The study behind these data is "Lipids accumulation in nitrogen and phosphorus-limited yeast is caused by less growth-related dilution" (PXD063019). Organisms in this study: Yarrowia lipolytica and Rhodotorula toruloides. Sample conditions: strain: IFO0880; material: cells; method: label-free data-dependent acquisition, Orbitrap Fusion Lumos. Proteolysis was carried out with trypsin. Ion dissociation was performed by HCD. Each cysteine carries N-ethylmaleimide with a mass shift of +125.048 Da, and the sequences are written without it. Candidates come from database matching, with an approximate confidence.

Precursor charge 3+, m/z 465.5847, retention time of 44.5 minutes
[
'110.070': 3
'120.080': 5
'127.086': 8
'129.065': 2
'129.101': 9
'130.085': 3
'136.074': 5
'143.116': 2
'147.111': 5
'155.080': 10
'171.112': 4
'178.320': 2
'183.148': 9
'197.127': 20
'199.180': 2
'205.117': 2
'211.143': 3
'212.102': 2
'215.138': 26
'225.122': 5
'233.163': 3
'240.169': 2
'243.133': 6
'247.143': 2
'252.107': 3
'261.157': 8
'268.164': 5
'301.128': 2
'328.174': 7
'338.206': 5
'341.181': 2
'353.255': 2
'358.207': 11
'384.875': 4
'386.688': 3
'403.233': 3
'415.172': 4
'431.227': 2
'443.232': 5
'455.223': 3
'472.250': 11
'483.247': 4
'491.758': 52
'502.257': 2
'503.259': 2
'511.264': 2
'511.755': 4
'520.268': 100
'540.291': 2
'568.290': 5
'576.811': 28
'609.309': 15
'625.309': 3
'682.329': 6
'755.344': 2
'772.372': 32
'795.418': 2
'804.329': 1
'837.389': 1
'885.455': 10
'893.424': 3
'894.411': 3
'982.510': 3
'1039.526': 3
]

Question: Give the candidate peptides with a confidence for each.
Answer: {"ELLGPIYHNPNK": "99%"}

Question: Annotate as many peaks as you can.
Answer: 110.07 (Imm-H), 127.09 (GP-CO internal), 129.10 (y1-H2O+), 130.09 (y1-NH3+), 136.07 (Imm-Y), 143.12 (LG-CO internal), 147.11 (y1+), 155.08 (GP internal), 171.11 (LG internal), 183.15 (PI-CO internal), 211.14 (PI internal), 212.10 (NP internal), 215.14 (a2+), 225.12 (b2-H2O+), 243.13 (b2+), 252.11 (HN internal), 261.16 (y2+), 268.16 (LGP internal), 301.13 (YH internal), 338.21 (b3-H2O+), 341.18 (y3-NH3+), 358.21 (y3+), 384.88 (y10+++), 386.69 (y6++), 415.17 (YHN internal), 431.23 (GPIY internal), 443.23 (y7++), 455.22 (y4-NH3+), 472.25 (y4+), 483.25 (y8-NH3++), 491.76 (y8++), 511.26 (PIYH internal), 511.76 (y9-NH3++), 520.27 (y9++), 576.81 (y10++), 609.31 (y5+), 625.31 (PIYHN internal), 755.34 (y6-NH3+), 772.37 (y6+), 885.46 (y7+), 982.51 (y8+), 1039.53 (y9+)